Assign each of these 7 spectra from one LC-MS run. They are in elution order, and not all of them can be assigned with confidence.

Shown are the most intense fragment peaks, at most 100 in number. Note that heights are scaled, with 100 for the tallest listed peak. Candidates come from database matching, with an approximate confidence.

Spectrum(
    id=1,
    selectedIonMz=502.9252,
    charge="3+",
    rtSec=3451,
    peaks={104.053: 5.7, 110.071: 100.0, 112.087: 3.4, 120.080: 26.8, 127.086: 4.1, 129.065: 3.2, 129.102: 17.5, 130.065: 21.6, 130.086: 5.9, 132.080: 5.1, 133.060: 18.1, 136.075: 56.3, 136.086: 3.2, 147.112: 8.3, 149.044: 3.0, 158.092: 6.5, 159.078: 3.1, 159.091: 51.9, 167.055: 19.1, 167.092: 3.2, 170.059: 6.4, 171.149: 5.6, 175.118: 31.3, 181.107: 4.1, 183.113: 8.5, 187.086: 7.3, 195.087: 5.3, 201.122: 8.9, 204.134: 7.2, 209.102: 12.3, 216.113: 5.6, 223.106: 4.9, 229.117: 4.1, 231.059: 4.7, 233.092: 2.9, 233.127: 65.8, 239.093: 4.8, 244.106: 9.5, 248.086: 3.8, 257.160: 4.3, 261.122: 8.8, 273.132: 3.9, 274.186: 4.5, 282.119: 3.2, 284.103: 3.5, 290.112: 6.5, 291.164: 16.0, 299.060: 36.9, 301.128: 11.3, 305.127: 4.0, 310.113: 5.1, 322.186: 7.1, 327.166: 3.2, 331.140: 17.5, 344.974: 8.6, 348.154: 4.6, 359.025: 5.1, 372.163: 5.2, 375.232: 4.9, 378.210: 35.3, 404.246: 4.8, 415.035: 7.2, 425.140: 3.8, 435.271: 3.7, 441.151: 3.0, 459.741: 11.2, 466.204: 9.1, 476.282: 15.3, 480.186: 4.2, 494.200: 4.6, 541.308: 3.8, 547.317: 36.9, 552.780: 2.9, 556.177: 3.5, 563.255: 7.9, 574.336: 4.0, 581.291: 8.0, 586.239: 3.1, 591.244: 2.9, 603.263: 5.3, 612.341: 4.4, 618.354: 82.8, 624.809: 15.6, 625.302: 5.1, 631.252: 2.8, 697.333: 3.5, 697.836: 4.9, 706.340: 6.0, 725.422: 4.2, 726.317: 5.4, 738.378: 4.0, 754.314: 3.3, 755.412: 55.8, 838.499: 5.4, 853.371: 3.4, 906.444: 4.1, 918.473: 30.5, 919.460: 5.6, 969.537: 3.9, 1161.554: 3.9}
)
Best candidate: LDN(+0.98)GHMILAHISGK
Reliability: 90%
Next best: -
Peak identities: 147.112 [y1], 204.134 [y2], 291.164 [y3], 404.246 [y4], 541.308 [y5], 612.341 [y6], 725.422 [y7], 838.499 [y8], 969.537 [y9], 697.333 [y13^2], 229.117 [b2], 129.102 [y1-H2O], 130.086 [y1-NH3], 476.282 [y9-H2O^2], 201.122 [a2], 104.053 [imm. M], 110.071 [imm. H], 697.836 [y13^2 M+1]

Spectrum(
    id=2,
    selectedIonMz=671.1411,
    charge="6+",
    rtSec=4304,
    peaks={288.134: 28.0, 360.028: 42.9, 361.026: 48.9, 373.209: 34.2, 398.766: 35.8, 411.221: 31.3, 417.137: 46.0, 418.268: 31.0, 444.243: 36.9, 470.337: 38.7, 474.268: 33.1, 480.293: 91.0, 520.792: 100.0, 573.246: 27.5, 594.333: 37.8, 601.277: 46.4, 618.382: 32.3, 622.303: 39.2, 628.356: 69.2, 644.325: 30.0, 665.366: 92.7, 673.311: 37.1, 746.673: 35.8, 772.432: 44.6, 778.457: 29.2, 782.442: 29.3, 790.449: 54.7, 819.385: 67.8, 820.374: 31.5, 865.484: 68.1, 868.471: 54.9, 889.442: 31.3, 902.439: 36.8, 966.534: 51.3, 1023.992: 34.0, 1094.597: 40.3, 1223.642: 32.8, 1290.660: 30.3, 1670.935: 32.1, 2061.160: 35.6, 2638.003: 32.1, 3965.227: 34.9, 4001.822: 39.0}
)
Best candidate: DRPMTAFMADDHM(+15.99)TVTHDDSARPDHVWSYSLGLTK as its M+2 isotope
Reliability: 30%
Next best: DRPMTAFM(+15.99)ADDHMTVTHDDSARPDHVWSYSLGLTK as its M+2 isotope (30%); something unlisted (40%)
Positional isomers that this scan does not fully resolve.
Peak identities (first sequence): 418.268 [y4], 618.382 [y6], 868.471 [y8], 1290.660 [y11], 1023.992 [y18^2], 601.277 [b5], 819.385 [b7]

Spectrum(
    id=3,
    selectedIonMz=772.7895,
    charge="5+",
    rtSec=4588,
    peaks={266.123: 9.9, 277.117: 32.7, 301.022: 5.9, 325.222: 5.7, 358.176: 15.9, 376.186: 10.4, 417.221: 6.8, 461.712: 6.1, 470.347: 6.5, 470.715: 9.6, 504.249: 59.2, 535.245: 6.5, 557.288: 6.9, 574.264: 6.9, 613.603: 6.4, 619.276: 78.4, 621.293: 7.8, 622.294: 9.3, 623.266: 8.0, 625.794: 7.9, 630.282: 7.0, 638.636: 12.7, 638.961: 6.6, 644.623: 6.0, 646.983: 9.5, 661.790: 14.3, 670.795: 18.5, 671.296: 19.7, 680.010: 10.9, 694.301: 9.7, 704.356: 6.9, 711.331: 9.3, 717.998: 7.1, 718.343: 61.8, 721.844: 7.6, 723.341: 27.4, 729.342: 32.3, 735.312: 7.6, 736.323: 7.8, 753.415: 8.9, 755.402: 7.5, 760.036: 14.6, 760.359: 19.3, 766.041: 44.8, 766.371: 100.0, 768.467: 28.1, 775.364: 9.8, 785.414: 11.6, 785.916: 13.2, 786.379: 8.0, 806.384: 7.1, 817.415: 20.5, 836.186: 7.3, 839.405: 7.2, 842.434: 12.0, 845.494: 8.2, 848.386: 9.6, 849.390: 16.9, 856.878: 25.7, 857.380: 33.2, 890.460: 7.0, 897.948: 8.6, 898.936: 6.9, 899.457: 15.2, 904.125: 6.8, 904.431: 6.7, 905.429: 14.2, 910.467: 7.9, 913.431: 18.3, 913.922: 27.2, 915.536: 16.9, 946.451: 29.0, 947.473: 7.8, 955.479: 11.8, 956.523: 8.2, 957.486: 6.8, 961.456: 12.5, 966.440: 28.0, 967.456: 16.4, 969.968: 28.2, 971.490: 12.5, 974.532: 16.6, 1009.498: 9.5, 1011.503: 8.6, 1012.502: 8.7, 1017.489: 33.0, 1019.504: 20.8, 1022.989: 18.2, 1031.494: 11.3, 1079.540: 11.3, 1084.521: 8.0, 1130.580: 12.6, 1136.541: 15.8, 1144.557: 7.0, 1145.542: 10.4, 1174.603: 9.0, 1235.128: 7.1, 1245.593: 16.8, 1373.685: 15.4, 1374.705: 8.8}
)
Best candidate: QHPEVHGVAMVHHETTTGLLNPVKDIAEVVDSQNR as its M+2 isotope
Reliability: 80%
Next best: QHPEVHGVAMVHHETTTGLLN(+0.98)PVKDIAEVVDSQNR as its M+1 isotope (10%)
The extra dalton could be deamidation or an isotope peak.
Peak identities (first sequence): 417.221 [y3], 504.249 [y4], 619.276 [y5], 718.343 [y6], 817.415 [y7], 946.451 [y8], 1017.489 [y9], 1130.580 [y10], 1245.593 [y11], 1373.685 [y12], 785.414 [y14^2], 842.434 [y15^2], 266.123 [b2], 955.479 [b9], 1031.494 [b19^2], 971.490 [b27^3], 557.288 [y10-NH3^2], 890.460 [y16-NH3^2], 574.264 [b5-NH3], 711.331 [b6-NH3], 535.245 [b10-NH3^2], 721.844 [b13-NH3^2], 966.440 [b18-NH3^2], 1022.989 [b19-NH3^2], 1079.540 [b20-NH3^2], 1136.541 [b21-NH3^2], 325.222 [int PVK], 785.916 [y14^2 M+1]

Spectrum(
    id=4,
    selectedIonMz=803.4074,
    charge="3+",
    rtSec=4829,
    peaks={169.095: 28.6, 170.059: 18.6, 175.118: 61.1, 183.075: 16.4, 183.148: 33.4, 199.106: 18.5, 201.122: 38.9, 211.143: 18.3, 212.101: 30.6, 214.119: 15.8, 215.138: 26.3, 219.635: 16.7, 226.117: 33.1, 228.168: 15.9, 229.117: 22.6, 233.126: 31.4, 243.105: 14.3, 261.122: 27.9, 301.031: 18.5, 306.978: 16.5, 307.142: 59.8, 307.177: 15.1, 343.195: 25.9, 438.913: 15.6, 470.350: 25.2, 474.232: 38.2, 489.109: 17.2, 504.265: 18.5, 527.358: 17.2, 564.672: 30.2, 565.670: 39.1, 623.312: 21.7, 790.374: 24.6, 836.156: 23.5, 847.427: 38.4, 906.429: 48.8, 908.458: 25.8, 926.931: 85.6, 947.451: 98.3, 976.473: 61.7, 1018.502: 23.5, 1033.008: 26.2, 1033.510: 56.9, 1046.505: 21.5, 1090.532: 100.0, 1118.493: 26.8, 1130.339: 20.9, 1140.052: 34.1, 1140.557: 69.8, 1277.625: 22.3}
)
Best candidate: KVDLVC(+57.02)IASFRPDC(+57.02)LEEVTR as its M+1 isotope
Reliability: 90%
Next best: -
Peak identities: 175.118 [y1], 906.429 [y7], 790.374 [y13^2], 926.931 [y15^2], 976.473 [y16^2], 1033.008 [y17^2], 1140.052 [y19^2], 228.168 [b2], 343.195 [b3], 211.143 [b2-NH3], 219.635 [b4-H2O^2], 1033.510 [y17^2 M+1], 1140.557 [y19^2 M+1]

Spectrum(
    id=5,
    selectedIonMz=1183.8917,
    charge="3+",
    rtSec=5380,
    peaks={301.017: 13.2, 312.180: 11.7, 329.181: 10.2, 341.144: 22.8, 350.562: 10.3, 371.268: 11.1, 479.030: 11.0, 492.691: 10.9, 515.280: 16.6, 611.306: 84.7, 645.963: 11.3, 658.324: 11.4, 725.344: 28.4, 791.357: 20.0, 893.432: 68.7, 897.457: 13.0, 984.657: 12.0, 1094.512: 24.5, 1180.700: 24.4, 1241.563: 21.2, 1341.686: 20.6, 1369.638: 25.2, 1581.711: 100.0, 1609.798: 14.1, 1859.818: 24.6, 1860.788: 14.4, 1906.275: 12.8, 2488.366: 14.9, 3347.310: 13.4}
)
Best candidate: GSIKEAESILAQNPSYFMPDQFSNPANPAMHR as its M+2 isotope
Reliability: 90%
Next best: -
Peak identities: 312.180 [y2], 611.306 [y5], 725.344 [y6], 893.432 [y8], 1094.512 [y10], 1241.563 [y11], 1369.638 [y12], 1581.711 [y14], 791.357 [y14^2], 1859.818 [y16], 515.280 [b5], 1341.686 [b13], 897.457 [b9-H2O], 329.181 [int KEA], 341.144 [int PDQ]

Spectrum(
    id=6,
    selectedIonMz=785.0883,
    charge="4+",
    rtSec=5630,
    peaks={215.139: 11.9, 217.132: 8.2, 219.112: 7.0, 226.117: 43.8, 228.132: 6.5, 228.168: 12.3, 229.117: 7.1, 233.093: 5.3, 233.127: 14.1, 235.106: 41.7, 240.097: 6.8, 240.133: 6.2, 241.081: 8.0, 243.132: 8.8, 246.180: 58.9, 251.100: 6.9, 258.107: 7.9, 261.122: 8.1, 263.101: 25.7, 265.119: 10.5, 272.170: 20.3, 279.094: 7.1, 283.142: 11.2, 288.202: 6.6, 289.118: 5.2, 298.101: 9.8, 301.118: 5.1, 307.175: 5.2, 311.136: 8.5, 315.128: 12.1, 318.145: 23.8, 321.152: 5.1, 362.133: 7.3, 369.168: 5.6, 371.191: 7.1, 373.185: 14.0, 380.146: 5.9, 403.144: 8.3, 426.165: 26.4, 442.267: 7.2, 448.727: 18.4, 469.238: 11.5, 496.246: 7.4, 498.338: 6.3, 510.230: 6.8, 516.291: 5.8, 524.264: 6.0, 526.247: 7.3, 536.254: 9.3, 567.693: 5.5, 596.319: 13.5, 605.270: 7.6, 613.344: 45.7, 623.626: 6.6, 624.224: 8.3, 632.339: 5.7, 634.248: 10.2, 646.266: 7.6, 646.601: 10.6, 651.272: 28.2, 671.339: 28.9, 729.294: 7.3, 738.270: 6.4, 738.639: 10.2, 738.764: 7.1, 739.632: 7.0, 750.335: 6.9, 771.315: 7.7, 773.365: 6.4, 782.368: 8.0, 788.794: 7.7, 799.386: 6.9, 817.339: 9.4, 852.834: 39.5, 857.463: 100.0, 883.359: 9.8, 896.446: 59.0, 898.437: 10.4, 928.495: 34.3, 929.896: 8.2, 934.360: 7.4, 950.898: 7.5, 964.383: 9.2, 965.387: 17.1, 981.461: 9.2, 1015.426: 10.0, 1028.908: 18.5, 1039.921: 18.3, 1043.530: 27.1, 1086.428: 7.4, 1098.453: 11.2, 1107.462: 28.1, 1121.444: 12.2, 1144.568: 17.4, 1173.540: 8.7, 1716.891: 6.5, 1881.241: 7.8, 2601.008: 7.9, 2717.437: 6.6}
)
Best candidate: GQEYMWWNNVETKPYGGYPQFYDVK, carrying a calcium ion in place of two protons (+37.947 Da) at an undetermined site
Reliability: 40%
Next best: something unlisted (60%)
Peak identities: 246.180 [y2], 524.264 [y4], 671.339 [y5], 799.386 [y6], 896.446 [y7], 448.727 [y7^2], 1173.540 [y10], 852.834 [b13^2], 1039.921 [b17^2], 1121.444 [b18^2], 228.168 [y2-H2O], 782.368 [y6-NH3]

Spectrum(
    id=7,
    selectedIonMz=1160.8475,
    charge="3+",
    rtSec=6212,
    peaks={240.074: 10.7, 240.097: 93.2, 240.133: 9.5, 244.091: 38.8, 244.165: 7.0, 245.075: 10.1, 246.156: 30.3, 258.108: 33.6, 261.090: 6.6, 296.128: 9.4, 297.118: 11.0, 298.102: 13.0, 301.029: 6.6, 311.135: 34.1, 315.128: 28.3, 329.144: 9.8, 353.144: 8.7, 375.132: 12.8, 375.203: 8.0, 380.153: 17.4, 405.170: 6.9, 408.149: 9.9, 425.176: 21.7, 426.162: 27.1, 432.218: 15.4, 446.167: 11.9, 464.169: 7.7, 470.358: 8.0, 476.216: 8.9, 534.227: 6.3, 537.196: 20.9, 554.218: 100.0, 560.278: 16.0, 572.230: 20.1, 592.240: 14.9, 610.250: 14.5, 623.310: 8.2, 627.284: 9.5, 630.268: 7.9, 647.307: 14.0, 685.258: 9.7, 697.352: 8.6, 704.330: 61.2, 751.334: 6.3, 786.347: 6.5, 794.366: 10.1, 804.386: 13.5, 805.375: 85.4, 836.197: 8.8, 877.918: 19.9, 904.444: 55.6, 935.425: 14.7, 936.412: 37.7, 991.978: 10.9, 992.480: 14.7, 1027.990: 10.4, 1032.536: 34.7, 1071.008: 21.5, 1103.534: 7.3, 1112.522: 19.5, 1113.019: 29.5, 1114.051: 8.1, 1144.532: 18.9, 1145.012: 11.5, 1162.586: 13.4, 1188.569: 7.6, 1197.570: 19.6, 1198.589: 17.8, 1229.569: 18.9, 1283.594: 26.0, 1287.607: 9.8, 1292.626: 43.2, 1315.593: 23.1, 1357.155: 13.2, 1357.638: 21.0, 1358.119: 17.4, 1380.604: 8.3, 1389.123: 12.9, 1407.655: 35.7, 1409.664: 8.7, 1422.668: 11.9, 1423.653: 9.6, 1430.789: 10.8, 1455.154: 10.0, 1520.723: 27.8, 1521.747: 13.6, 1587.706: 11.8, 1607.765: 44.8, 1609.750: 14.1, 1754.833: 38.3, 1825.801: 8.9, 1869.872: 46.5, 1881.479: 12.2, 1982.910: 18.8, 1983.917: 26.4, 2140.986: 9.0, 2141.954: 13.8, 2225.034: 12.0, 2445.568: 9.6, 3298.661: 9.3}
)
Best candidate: EQANEMFGDGIM(+15.99)SAIDFSLDMEKVTGSQGEAR as its M+1 isotope
Reliability: 99%
Next best: -
Peak identities: 246.156 [y2], 375.203 [y3], 432.218 [y4], 560.278 [y5], 647.307 [y6], 704.330 [y7], 805.375 [y8], 904.444 [y9], 1032.536 [y10], 1292.626 [y12], 1407.655 [y13], 1520.723 [y14], 1607.765 [y15], 804.386 [y15^2], 1754.833 [y16], 877.918 [y16^2], 1869.872 [y17], 935.425 [y17^2], 991.978 [y18^2], 2140.986 [y20], 1071.008 [y20^2], 1144.532 [y21^2], 1229.569 [y23^2], 1315.593 [y25^2], 1389.123 [y26^2], 258.108 [b2], 329.144 [b3], 572.230 [b5], 1112.522 [y21-CH4SO^2], 1380.604 [y26-NH3^2], 240.097 [b2-H2O], 311.135 [b3-H2O], 425.176 [b4-H2O], 426.162 [b4-NH3], 554.218 [b5-H2O], 685.258 [b6-H2O], 244.091 [int NE], 261.090 [int EM], 297.118 [int ANE-H2O], 315.128 [int ANE], 375.132 [int NEM], 446.167 [int ANEM], 992.480 [y18^2 M+1], 1113.019 [y21-CH4SO^2 M+1]

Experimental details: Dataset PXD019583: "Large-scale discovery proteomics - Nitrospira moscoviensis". The sample derives from Nitrospira moscoviensis. Recorded for this sample: run type: fraction series; strain: M-1; genome: NZ_CP011801.1; material: cells; medium: NOB mineral salts medium with nitrite; setting: membrane bioreactor, steady state; extract: soluble protein fraction, high pH reversed-phase fractionated; fraction: high pH fraction 6. The enzyme used for digestion was trypsin. The measurements were made on Q Exactive.